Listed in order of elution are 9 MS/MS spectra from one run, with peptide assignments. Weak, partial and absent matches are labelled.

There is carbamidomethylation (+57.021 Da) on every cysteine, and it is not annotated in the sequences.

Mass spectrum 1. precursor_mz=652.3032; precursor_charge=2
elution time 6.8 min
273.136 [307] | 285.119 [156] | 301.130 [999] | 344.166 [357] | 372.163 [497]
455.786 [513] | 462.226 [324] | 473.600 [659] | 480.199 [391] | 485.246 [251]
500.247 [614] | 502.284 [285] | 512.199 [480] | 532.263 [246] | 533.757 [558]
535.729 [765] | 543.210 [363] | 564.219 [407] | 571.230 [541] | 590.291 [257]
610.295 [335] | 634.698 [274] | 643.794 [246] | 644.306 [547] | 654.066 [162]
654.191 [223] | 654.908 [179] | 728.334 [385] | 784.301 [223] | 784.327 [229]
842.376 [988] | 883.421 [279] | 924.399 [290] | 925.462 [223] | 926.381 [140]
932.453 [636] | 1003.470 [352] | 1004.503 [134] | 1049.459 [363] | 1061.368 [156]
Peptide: HYALQNDSNNK, 0.90
Formula: C54H82N18O20; Calculated mass: 1302.5953 Da; Precursor neutral mass: 1302.592 Da
Peak assignments: y4 (462.226) | y9 (1003.470) | b2 (301.130) | b3 (372.163) | b4 (485.246) | b7 (842.376) | a2 (273.136) | a3 (344.166) | precursor-NH3(2+) (643.794)

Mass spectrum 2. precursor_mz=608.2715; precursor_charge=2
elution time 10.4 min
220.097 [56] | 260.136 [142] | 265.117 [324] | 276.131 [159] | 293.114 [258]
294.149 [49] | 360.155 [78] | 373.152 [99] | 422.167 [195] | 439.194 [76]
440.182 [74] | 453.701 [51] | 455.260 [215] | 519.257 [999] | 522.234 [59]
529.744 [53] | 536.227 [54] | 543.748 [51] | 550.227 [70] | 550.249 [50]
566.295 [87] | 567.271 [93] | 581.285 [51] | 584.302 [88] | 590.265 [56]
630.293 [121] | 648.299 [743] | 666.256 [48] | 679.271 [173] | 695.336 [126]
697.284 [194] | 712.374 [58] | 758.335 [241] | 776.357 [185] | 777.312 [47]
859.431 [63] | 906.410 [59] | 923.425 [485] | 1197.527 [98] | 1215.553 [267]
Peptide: EYFQEPQM(ox)K, 0.99
Formula: C54H78N12O18S; Calculated mass: 1214.5278 Da; Precursor neutral mass: 1214.528 Da
Peak assignments: y2 (294.149) | y4 (519.257) | y4(2+) (260.136) | y5 (648.299) | y6 (776.357) | y7 (923.425) | y8(2+) (543.748) | b2 (293.114) | b3 (440.182) | b5 (697.284) | y4-CH4SO (455.260) | y5-CH4SO (584.302) | y5-H2O (630.293) | y7-CH4SO (859.431) | y7-NH3 (906.410) | y7-NH3(2+) (453.701) | b3-H2O (422.167) | b4-H2O (550.227) | b5-H2O (679.271) | b6-NH3 (777.312) | a2 (265.117) | PQM(ox) internal (373.152) | YFQ internal (439.194)

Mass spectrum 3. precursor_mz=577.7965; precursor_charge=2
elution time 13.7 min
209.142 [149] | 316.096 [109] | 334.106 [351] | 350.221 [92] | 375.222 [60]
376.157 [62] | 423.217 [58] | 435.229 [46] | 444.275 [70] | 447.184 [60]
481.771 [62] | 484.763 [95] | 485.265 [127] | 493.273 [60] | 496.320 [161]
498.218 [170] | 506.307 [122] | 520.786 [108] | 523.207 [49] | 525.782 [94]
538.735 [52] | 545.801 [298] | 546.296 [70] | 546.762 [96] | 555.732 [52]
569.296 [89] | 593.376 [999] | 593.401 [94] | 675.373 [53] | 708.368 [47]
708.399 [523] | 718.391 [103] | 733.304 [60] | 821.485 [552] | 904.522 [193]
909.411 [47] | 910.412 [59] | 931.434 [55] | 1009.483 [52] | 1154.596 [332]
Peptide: DAM(ox)IDPLHVK, 0.99
Formula: C50H83N13O16S; Calculated mass: 1153.5801 Da; Precursor neutral mass: 1153.578 Da
Peak assignments: y4 (496.320) | y5 (593.376) | y6 (708.399) | y7 (821.485) | y8(2+) (484.763) | b3 (334.106) | b4 (447.184) | b8 (909.411) | y8-CH4SO (904.522) | b3-H2O (316.096) | b5-CH4SO (498.218)

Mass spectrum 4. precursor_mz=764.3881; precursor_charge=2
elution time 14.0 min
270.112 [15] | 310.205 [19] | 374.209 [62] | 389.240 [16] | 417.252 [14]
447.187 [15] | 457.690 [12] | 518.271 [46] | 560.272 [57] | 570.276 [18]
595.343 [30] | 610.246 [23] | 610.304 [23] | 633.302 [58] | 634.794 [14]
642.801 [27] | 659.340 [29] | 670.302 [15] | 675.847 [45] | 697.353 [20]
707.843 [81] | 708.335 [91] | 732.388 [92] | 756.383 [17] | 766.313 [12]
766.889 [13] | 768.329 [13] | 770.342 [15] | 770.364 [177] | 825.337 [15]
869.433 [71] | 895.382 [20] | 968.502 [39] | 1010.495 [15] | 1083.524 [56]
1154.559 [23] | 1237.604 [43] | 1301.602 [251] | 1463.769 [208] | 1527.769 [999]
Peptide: LLM(ox)ADVVHDEELK, 0.99
Formula: C66H110N16O23S; Calculated mass: 1526.7650 Da; Precursor neutral mass: 1526.762 Da
Peak assignments: y3 (389.240) | y5 (633.302) | y6 (770.364) | y7 (869.433) | y8 (968.502) | y9 (1083.524) | y10 (1154.559) | y11 (1301.602) | y12(2+) (707.843) | b3 (374.209) | b5 (560.272) | b6 (659.340) | b9 (1010.495) | b10(2+) (570.276) | b11(2+) (634.794) | y11-CH4SO (1237.604) | y12-CH4SO(2+) (675.847) | b6-CH4SO (595.343) | precursor-CH4SO(2+) (732.388) | precursor (1527.769) | LM(ox)AD internal (447.187)

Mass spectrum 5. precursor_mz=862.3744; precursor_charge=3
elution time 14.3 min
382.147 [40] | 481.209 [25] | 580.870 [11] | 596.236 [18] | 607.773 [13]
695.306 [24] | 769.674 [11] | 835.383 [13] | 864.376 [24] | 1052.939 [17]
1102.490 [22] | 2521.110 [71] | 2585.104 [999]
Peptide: M(ox)AYVDVINAHM(ox)GADDDTTLDEEK, 0.60; else none of these, 0.40
Precursor neutral mass: 2584.101 Da
Peak assignments: y19(2+) (1052.939) | y20(2+) (1102.490) | b3 (382.147) | b4 (481.209) | b5 (596.236) | b6 (695.306) | precursor (2585.104)

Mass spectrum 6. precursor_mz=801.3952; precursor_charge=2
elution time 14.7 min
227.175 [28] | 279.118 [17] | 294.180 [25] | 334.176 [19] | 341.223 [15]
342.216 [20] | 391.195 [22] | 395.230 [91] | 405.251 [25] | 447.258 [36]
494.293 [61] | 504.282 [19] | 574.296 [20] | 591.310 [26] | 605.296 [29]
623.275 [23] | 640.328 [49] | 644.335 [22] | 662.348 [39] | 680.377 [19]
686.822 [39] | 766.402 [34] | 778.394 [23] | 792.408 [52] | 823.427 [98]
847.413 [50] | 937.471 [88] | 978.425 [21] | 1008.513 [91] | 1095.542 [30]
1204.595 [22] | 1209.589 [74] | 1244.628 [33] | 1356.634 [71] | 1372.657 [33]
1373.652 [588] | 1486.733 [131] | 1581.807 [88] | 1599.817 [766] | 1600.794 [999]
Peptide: IDEHQTENDLFIK, 0.90
Formula: C70H108N18O25; Calculated mass: 1600.7733 Da; Precursor neutral mass: 1600.776 Da
Peak assignments: y10 (1244.628) | y11 (1373.652) | b5 (623.275) | y11-NH3 (1356.634)

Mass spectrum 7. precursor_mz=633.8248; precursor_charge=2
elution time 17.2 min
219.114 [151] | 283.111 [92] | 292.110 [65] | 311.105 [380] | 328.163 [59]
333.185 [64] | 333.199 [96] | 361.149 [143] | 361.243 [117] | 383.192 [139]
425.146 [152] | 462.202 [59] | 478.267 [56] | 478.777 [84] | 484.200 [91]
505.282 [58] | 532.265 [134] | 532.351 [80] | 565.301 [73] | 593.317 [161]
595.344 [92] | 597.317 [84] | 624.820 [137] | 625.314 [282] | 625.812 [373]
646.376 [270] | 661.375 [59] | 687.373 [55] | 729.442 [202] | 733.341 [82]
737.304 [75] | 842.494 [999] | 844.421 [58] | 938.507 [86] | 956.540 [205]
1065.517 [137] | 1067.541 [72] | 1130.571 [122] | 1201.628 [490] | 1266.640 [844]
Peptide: M(ox)YNPVDAVLTK, 0.90
Formula: C56H91N13O18S; Calculated mass: 1265.6326 Da; Precursor neutral mass: 1265.635 Da
Peak assignments: y3 (361.243) | y6 (646.376) | y8 (842.494) | y9 (956.540) | y9(2+) (478.777) | b2 (311.105) | b3 (425.146) | b3-CH4SO (361.149) | a2 (283.111) | precursor-H2O(2+) (624.820) | precursor-NH3(2+) (625.314) | precursor (1266.640) | PVDA internal (383.192) | PVDAVL internal (595.344) | precursor-NH3(2+) 13C (625.812)

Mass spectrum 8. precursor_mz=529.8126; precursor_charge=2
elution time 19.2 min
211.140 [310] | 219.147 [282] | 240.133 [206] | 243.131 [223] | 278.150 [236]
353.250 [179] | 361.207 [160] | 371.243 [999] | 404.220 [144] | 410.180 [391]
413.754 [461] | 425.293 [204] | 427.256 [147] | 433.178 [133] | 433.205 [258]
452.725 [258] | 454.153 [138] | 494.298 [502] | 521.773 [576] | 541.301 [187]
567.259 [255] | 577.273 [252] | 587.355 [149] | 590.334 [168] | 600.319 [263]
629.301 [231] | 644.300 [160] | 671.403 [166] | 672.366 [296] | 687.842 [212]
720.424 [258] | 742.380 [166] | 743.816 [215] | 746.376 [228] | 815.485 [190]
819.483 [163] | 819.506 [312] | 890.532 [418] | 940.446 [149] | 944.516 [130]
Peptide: APAVLFVVDK, 0.99
Formula: C51H83N11O13; Calculated mass: 1057.6172 Da; Precursor neutral mass: 1057.611 Da
Peak assignments: y3 (361.207) | y6 (720.424) | y7 (819.506) | y8 (890.532) | y9(2+) (494.298) | b3 (240.133)

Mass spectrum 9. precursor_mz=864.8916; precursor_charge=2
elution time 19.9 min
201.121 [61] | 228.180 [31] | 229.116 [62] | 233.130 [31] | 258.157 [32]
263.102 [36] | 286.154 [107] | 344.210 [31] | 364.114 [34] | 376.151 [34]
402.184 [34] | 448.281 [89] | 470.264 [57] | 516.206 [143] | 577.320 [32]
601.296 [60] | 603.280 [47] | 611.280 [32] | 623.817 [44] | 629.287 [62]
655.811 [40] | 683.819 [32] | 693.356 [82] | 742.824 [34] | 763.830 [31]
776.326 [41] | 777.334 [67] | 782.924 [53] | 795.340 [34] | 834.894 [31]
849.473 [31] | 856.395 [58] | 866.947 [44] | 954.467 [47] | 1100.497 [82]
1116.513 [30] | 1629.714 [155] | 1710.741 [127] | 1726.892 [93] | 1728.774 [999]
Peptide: VWDDIM(ox)NDFESTIK, 0.99
Formula: C76H113N17O27S; Calculated mass: 1727.7713 Da; Precursor neutral mass: 1727.769 Da
Peak assignments: y4 (448.281) | y5 (577.320) | y9 (1100.497) | y13 (1629.714) | b2 (286.154) | b4 (516.206) | b5 (629.287) | b6 (776.326) | y11-H2O(2+) (655.811) | b5-H2O (611.280) | a2 (258.157) | a5 (601.296) | precursor-NH3(2+) (856.395) | precursor (1728.774) | DIM(ox) internal (376.151)

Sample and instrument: The biological material was derived from Saccharomyces cerevisiae. Vacuoles were isolated from wild-type and vps35 deletion Saccharomyces cerevisiae grown to stationary phase and analysed by label-free proteomics. The aim was to identify retromer cargoes that accumulate in vacuoles when the retromer subunit Vps35 is missing. Isolated vacuoles digested with the iST kit; label-free DDA-PASEF on a timsTOF Pro; searched against UniProt yeast with PEAKS Studio X at 1% FDR. Sample conditions: strain: BY4741; material: isolated vacuoles; genotype: wild type; time: stationary phase. Protease: trypsin. Measured on timsTOF Pro.